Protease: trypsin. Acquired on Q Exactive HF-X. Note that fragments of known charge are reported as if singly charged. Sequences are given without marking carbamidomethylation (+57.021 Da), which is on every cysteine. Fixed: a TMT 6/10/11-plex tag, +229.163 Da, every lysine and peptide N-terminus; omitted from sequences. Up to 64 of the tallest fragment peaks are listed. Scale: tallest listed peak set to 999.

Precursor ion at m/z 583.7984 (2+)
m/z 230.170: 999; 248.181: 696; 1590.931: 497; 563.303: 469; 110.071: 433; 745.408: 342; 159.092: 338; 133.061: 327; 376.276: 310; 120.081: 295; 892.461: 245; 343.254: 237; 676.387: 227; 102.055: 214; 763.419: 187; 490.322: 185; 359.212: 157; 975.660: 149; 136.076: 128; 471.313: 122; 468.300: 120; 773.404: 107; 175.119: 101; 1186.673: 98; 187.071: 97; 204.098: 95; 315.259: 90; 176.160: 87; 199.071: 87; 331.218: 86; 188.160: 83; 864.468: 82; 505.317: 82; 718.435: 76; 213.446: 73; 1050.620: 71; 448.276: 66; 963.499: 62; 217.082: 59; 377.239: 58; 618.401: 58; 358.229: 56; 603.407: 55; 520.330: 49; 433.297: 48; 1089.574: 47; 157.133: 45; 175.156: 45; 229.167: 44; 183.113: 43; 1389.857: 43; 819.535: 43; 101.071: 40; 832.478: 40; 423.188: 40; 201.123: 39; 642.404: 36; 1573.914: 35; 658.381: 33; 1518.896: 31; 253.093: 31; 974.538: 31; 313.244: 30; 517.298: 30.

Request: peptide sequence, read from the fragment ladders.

In neutral form, the 2+ precursor at m/z 583.7984 has a mass of 1165.582 Da.

b series | from N-terminus | start H+ (1.007):
b1 377.239: +376.232 = F with the terminal +229.16
b2 448.276: +71.037 = A
b3 563.303: +115.027 = D
b4 676.387: +113.084 = L/I
b5 763.419: +87.032 = S
b6 892.461: +129.042 = E
b7 963.499: +71.038 = A
From the last b ion to the whole peptide (MH+ - H2O): 185.08 = possibly A + N, or G + Q (order not shown)

Partial sequence: FADLSEA<gap 185.08>. Read L as L or I.

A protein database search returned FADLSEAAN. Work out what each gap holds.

AN weighs 185.080, for the gap of 185.08.
Whole peptide: calculated 1165.582 Da, measured 1165.582.

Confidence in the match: 0.99
Annotated peaks:
ion	m/z
whole tag	230.170
b3	563.303
b5-H2O	745.408
y1	133.061
Imm-F	120.081
b6	892.461
b4	676.387
Imm-E	102.055
b5	763.419
y2-NH3	187.071
y2	204.098
a6	864.468
b2	448.276
b7	963.499
b1	377.239
b4-H2O	658.381